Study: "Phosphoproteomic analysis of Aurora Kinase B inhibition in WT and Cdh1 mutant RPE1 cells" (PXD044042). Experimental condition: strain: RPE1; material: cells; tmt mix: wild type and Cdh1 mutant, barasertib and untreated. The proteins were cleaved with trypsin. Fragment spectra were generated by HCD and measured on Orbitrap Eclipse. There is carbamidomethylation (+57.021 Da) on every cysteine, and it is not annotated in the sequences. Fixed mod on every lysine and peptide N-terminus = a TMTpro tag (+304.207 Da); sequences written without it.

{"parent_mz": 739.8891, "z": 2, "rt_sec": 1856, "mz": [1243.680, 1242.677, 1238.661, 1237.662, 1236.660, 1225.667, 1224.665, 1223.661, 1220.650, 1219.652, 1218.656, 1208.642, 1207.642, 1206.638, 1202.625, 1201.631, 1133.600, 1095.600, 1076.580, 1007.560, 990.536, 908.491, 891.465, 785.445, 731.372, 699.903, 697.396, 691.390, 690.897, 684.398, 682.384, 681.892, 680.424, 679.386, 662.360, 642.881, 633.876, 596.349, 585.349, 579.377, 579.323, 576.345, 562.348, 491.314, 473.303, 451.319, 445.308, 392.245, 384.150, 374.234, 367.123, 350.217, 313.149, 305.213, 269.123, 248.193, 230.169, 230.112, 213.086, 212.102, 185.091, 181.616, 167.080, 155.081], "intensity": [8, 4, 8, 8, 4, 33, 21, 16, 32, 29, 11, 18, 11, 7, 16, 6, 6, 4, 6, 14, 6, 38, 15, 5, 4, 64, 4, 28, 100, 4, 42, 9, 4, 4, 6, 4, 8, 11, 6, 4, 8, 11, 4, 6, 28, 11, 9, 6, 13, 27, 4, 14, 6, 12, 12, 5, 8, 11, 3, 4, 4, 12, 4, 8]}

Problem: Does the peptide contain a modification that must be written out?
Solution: Affirmative: phosphorylation on S1.

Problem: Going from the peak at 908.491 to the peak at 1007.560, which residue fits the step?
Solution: Observed difference: 99.069. Matching residue: valine (V). Residue mass: 99.068.

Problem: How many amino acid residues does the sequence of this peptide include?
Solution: Residue count: 10.

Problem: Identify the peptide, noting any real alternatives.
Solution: S[Phospho]VPNTPLRPN, probability 99%

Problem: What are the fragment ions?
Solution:
m/z 212.102: y2-H2O
m/z 213.086: y2-NH3
m/z 230.112: y2
m/z 305.213: intact tag
m/z 313.149: int(PNT)
m/z 473.303: b2-H3PO4
m/z 576.345: b8-H3PO4++
m/z 579.323: y5-NH3
m/z 596.349: y5
m/z 679.386: y6-H2O
m/z 684.398: b4-H3PO4
m/z 690.897: precursor-H3PO4++
m/z 697.396: y6
m/z 731.372: precursor-NH3++
m/z 785.445: b5-H3PO4
m/z 891.465: y8-NH3
m/z 908.491: y8
m/z 990.536: y9-NH3
m/z 1007.560: y9

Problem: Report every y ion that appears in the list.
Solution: y2, y5, y6, y8 and y9.

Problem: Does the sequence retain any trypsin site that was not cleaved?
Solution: There are none.

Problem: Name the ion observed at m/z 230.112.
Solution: The ion y2 gives the peak at m/z 230.112; it corresponds to the last 2 residues (PN), charge 1+.

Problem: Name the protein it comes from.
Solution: Thyroid receptor-interacting protein 11 (TRIP11, Q15643), residues 1842 to 1851.